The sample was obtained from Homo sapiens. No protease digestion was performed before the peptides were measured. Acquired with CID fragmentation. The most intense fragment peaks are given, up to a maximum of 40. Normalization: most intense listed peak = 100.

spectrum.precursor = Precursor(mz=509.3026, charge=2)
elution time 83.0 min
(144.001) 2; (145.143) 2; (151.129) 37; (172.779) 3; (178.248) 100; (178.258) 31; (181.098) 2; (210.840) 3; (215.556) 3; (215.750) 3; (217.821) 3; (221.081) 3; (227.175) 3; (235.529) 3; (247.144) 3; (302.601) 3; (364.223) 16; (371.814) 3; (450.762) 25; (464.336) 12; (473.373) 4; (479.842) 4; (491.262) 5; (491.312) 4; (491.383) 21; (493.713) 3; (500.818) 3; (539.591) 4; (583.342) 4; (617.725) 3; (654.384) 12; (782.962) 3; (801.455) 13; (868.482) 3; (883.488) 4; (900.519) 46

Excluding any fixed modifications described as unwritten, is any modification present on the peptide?
No, none.

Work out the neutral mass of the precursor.
1016.591 Da, which is the difference m/z − 1.00728 multiplied by 2.

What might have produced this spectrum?
- ILLNEAFVV, 0.99

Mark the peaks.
{"227.175": "b2", "364.223": "y3", "583.342": "b5", "654.384": "b6", "801.455": "b7", "883.488": "b8-NH3", "900.519": "b8"}

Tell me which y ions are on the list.
y3.